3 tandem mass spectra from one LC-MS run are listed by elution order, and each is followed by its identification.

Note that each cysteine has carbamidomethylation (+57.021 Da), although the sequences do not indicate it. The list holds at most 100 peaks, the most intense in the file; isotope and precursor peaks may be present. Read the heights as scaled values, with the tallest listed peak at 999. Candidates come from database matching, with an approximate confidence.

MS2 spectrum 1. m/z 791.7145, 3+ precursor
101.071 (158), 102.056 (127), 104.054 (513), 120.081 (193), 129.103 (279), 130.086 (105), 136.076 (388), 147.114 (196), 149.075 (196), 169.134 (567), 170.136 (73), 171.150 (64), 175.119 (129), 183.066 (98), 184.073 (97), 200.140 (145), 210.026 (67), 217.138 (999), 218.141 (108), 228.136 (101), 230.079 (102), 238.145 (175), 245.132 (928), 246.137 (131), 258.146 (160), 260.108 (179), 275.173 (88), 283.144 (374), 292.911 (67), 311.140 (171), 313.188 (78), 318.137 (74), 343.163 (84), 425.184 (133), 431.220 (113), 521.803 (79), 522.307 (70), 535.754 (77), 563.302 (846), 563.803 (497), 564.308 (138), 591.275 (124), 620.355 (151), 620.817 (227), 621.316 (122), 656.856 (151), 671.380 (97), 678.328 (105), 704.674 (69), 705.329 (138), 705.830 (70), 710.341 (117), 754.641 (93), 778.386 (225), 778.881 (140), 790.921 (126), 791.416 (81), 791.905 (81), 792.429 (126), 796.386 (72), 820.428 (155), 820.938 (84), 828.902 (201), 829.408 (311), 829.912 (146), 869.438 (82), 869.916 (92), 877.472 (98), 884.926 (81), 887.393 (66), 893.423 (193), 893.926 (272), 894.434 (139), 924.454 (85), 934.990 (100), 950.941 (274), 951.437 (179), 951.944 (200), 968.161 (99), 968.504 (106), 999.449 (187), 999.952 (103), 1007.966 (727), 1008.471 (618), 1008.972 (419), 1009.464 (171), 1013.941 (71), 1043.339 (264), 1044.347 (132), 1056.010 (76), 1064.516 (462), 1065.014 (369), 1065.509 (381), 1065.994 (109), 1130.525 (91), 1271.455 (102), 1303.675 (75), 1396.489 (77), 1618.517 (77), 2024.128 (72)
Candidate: LMINDETSLDDHPRDQVFAR at M+1 - confident, 99%
Calculated mass: 2371.1227 Da
Annotation: 175.119 y_1+, 620.355 y_5+, 563.302 y_9++, 620.817 y_10++, 678.328 y_11++, 778.386 y_13++, 828.902 y_14++, 893.423 y_15++, 950.941 y_16++, 1007.966 y_17++, 1064.516 y_18++, 245.132 b_2+, 884.926 y_15-NH3++, 999.449 y_17-NH3++, 1056.010 y_18-NH3++, 887.393 b_8-NH3+, 217.138 a_2+, 200.140 int. IN-CO, 228.136 int. IN, 230.079 int. ND, 343.163 int. IND, 101.071 imm Q, 102.056 imm E, 104.054 imm M, 120.081 imm F, 218.141 a_2+ isotope, 246.137 b_2+ isotope, 563.803 y_9++ isotope, 564.308 y_9++ 2nd isotope, 621.316 y_10++ isotope, 778.881 y_13++ isotope, 829.408 y_14++ isotope, 829.912 y_14++ 2nd isotope, 893.926 y_15++ isotope, 894.434 y_15++ 2nd isotope, 951.437 y_16++ isotope, 951.944 y_16++ 2nd isotope, 999.952 y_17-NH3++ isotope, 1008.471 y_17++ isotope, 1008.972 y_17++ 2nd isotope, 1065.014 y_18++ isotope, 1065.509 y_18++ 2nd isotope

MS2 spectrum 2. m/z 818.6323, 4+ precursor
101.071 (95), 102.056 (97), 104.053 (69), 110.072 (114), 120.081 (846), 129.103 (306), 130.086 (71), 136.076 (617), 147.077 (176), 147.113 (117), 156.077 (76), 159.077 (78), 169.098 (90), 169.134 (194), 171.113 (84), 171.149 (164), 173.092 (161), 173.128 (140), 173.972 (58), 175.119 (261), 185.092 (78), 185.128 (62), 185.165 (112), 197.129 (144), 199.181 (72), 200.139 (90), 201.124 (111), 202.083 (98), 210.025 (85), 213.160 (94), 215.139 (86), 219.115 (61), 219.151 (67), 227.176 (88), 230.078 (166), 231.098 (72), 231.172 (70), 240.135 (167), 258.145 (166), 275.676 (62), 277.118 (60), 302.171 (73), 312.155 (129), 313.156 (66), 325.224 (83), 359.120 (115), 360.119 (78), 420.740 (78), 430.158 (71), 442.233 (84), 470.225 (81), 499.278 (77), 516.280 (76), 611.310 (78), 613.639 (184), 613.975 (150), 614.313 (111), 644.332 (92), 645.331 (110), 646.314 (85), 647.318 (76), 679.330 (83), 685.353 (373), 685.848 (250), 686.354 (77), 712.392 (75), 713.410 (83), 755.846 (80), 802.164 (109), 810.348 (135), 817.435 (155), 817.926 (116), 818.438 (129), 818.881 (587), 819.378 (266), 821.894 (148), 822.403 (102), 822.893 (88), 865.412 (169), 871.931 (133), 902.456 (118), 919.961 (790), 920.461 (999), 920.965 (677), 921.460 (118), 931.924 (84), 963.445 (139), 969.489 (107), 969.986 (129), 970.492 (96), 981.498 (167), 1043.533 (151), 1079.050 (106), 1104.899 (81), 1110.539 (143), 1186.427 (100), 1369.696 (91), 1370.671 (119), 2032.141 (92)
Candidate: NDEFESETYAFVPVDSAPPKEEEEEVKR at M+1 - probable, 90%
Calculated mass: 3269.4888 Da
From protein: Protein CHUP1, chloroplastic (AXG93_1593s1130, A0A176WMQ7)
Annotation: 175.119 y_1+, 1369.696 y_11+, 685.353 y_11++, 821.894 y_14++, 919.961 y_16++, 613.639 y_16+++, 969.489 y_17++, 230.078 b_2+, 359.120 b_3+, 202.083 a_2+, 312.155 int. PVD, 470.225 int. PVDSA, 102.056 imm E, 120.081 imm F, 136.076 imm Y, 613.975 y_16+++ isotope, 614.313 y_16+++ 2nd isotope, 822.403 y_14++ isotope, 920.461 y_16++ isotope, 920.965 y_16++ 2nd isotope, 921.460 y_16++ 3rd isotope, 969.986 y_17++ isotope, 970.492 y_17++ 2nd isotope

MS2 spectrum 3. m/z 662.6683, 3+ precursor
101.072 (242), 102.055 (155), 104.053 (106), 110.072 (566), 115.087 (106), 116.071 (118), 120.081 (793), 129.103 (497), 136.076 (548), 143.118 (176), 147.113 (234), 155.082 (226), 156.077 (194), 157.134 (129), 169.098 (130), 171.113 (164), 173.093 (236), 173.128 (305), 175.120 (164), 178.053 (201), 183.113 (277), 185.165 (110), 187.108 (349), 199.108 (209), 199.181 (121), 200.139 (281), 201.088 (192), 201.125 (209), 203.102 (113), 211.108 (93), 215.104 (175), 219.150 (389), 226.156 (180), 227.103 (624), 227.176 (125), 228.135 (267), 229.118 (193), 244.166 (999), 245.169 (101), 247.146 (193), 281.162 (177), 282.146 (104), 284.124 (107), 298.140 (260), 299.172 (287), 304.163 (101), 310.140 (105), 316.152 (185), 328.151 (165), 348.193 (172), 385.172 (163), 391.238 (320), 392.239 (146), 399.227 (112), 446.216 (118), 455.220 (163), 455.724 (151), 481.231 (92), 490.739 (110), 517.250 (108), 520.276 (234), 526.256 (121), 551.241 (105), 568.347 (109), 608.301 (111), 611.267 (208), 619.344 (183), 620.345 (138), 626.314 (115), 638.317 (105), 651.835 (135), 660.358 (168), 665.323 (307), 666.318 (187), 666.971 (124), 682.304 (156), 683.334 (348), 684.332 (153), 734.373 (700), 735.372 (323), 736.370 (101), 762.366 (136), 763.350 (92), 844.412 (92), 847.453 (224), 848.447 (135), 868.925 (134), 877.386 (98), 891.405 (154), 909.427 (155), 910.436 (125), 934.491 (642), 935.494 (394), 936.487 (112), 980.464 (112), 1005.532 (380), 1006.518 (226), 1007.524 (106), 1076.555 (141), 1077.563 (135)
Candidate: QVAPETGPEAASIDVEFPK at M+1 - confident, 99%
Calculated mass: 1983.9789 Da
From protein: H/ACA ribonucleoprotein complex non-core subunit NAF1 (AXG93_2255s1270, A0A176W7C2)
Annotation: 147.113 y_1+, 244.166 y_2+, 391.238 y_3+, 520.276 y_4+, 619.344 y_5+, 734.373 y_6+, 847.453 y_7+, 934.491 y_8+, 1005.532 y_9+, 1076.555 y_10+, 651.835 y_12++, 228.135 b_2+, 299.172 b_3+, 626.314 b_6+, 683.334 b_7+, 909.427 b_9+, 980.464 b_10+, 129.103 y_1-H2O+, 226.156 y_2-H2O+, 211.108 b_2-NH3+, 281.162 b_3-H2O+, 282.146 b_3-NH3+, 608.301 b_6-H2O+, 665.323 b_7-H2O+, 666.318 b_7-NH3+, 762.366 b_8-H2O+, 763.350 b_8-NH3+, 891.405 b_9-H2O+, 101.072 a_1+, 200.139 a_2+, 143.118 int. VA-CO, 155.082 int. GP, 169.098 int. AP, 171.113 int. VA, 173.093 int. EA-CO, 173.128 int. SI-CO, 183.113 int. SI-H2O, 187.108 int. DV-CO, 199.108 int. PE-CO, 201.088 int. EA, 201.125 int. SI, 215.104 int. DV, 227.103 int. PE, 229.118 int. ID, 284.124 int. GPE, 298.140 int. APE, 310.140 int. PET-H2O, 316.152 int. SID, 328.151 int. PET, 385.172 int. PETG, 611.267 int. PETGPE, 102.055 imm E, 120.081 imm F, 245.169 y_2+ isotope, 392.239 y_3+ isotope, 620.345 y_5+ isotope, 684.332 b_7+ isotope, 735.372 y_6+ isotope, 736.370 y_6+ 2nd isotope, 910.436 b_9+ isotope, 935.494 y_8+ isotope, 1077.563 y_10+ isotope

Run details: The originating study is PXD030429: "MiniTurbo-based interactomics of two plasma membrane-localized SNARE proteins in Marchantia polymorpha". Biological source: Marchantia polymorpha. Digestion of the proteins employed trypsin. Which instrument and fragmentation? Q Exactive and HCD.